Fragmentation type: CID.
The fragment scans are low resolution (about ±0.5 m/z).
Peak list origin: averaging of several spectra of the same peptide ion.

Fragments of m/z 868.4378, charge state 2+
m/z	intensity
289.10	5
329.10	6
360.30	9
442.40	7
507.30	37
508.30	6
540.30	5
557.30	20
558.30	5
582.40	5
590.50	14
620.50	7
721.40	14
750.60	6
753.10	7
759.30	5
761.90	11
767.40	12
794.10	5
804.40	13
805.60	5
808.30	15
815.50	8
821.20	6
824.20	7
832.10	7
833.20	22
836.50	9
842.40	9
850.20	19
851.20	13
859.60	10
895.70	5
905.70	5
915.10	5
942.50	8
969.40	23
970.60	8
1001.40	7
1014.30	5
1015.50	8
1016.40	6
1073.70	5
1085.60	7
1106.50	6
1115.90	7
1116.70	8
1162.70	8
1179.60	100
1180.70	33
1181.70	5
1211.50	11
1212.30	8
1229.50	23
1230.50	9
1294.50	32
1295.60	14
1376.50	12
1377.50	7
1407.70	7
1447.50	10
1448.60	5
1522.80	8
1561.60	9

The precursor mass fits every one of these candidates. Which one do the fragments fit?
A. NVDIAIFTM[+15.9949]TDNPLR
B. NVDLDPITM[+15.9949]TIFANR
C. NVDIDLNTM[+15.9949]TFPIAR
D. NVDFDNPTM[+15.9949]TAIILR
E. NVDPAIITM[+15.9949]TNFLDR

B, peptide NVDLDPITM[+15.9949]TIFANR.

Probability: 0.99
Peak labels: y2 289.10; b3 329.10; y3 360.30; b4 442.40; y4 507.30; y4 13C 508.30; b5-NH3 540.30; b5 557.30; b5 13C 558.30; y10++ 590.50; y5 620.50; y6 721.40; y13++ 761.90; b7 767.40; precursor-H2O++ 859.60; y8 969.40; y8 13C 970.60; b9 1015.50; b9 13C 1016.40; b10 1116.70; y10-NH3 1162.70; y10 1179.60; y10 13C 1180.70; b11-H2O 1211.50; b11-H2O 13C 1212.30; b11 1229.50; b11 13C 1230.50; y11 1294.50; y11 13C 1295.60; b12 1376.50; b12 13C 1377.50; y12 1407.70; b13 1447.50; b13 13C 1448.60; y13 1522.80; b14 1561.60